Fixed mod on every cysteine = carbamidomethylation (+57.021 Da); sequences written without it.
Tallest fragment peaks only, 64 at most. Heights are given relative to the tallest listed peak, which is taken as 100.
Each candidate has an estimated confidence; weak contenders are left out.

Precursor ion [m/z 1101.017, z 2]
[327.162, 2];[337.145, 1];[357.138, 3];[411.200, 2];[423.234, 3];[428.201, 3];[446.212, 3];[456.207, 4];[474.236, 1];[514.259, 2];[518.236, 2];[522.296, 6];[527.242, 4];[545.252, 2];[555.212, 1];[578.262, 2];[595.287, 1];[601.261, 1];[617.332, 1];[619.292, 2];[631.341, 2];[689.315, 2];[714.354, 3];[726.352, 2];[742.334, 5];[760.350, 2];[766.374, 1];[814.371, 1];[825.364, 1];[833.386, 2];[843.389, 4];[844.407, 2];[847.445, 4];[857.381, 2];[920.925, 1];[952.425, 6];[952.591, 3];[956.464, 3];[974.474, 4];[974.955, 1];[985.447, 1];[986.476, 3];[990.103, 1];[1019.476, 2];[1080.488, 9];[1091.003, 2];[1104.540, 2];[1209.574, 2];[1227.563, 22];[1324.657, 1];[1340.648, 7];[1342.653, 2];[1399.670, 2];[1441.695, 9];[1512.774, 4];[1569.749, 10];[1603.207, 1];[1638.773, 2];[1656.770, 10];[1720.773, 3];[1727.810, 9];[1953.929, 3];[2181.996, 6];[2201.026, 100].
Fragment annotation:
357.138: b4-H2O
423.234: y3
456.207: b5-H2O
522.296: y4
527.242: b6-H2O
545.252: b6
689.315: b8
742.334: b9-H2O
760.350: b9
766.374: y6
843.389: b10-H2O
952.425: y8
956.464: b11-H2O
974.474: b11
1080.488: y9
1209.574: y10-H2O
1227.563: y10
1340.648: y11
1441.695: y12
1569.749: y14
1638.773: y15-H2O
1656.770: y15
1727.810: y16
1953.929: y19-NH3
2201.026: parent
Candidate: TEGSVASGATIFQGEEDVTFR
Reliability: confident
Modified residues: none | Elemental formula: C94H145N25O36 | Theoretical neutral mass: 2200.0284 Da | Share of listed intensity explained: 74% | Bond coverage: 12 of 20

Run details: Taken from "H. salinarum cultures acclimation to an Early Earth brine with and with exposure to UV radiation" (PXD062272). Sample species: Halobacterium salinarum NRC-1. Experimental condition: strain: NRC-1; material: cell envelope extract; extract: cell envelope proteins, tryptic digest. Enzymatic digestion was performed using trypsin. Instrument = maXis.